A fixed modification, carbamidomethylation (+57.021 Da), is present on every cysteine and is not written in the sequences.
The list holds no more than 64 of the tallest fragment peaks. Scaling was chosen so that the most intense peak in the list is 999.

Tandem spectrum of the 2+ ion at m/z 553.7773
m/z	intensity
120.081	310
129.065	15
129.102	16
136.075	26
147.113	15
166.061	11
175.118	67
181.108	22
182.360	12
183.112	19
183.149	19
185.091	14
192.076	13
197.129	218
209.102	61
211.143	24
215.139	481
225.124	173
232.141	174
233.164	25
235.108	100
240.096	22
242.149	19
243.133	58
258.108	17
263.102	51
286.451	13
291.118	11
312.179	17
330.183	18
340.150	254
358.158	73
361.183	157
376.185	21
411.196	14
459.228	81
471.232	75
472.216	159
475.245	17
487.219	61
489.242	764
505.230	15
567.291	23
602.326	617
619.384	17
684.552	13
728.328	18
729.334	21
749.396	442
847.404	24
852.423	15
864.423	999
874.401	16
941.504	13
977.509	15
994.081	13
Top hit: ELDFLQEGR
Confidence in the match: 50%
Close rivals: ELDFIQEGR - 50%
The I/L forms fit the peaks equally well.
Measured neutral mass: 1105.540 Da
Matched peaks (first sequence): 120.081 [immonium F]; 175.118 [y1]; 215.139 [a2]; 225.124 [b2-H2O]; 232.141 [y2]; 235.108 [DF-CO internal]; 240.096 [QE-H2O internal]; 242.149 [LQ internal]; 243.133 [b2]; 258.108 [QE internal]; 263.102 [DF internal]; 340.150 [b3-H2O]; 358.158 [b3]; 361.183 [y3]; 376.185 [LDF internal]; 471.232 [y4-H2O]; 472.216 [y4-NH3]; 487.219 [b4-H2O]; 489.242 [y4]; 505.230 [b4]; 602.326 [y5]; 749.396 [y6]; 864.423 [y7]; 977.509 [y8]

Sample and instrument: Species in the dataset: Spodoptera frugiperda and Trichoplusia ni. Proteolysis was carried out with trypsin. Where isotope peaks gave a fragment's charge, it was converted to its singly charged m/z.